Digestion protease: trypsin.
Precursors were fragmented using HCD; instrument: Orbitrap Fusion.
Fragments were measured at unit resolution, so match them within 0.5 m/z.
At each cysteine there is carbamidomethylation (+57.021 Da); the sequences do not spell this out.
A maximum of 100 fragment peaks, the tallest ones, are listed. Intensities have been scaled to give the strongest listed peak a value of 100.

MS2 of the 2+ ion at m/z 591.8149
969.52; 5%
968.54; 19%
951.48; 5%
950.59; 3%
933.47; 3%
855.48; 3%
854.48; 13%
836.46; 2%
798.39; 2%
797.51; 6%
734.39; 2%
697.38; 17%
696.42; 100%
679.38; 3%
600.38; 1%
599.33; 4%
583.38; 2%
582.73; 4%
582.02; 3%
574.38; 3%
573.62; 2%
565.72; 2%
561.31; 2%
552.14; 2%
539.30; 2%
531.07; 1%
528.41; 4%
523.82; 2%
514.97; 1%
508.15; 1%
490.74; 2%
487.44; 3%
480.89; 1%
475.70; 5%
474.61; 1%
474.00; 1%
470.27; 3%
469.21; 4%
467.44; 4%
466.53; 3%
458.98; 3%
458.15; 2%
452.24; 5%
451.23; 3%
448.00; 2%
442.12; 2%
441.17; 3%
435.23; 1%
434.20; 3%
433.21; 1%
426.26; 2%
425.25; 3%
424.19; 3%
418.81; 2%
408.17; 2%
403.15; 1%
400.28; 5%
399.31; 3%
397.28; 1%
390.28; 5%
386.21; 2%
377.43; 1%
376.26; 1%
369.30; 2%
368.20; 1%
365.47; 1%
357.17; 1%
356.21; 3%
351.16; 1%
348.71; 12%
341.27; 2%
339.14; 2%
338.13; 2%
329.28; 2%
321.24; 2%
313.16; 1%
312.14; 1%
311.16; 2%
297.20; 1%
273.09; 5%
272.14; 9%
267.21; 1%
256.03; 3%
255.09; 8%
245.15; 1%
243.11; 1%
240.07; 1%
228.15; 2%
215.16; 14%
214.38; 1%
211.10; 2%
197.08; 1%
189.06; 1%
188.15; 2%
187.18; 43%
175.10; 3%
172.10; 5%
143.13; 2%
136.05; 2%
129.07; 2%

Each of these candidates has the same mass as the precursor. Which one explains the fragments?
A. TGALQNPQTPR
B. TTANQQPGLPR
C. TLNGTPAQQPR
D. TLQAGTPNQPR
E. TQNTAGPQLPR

C fits best.

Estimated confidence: 99%
Fragment assignments: 175.10: y1, 187.18: a2, 215.16: b2, 272.14: y2, 329.28: b3, 348.71: y6++, 386.21: b4, 400.28: y3, 469.21: b5-H2O, 528.41: y4, 599.33: y5, 600.38: y5 isotope, 679.38: y6-NH3, 696.42: y6, 697.38: y6 isotope, 797.51: y7, 798.39: y7 isotope, 836.46: y8-H2O, 854.48: y8, 855.48: y8 isotope, 950.59: y9-H2O, 951.48: y9-NH3, 968.54: y9, 969.52: y9 isotope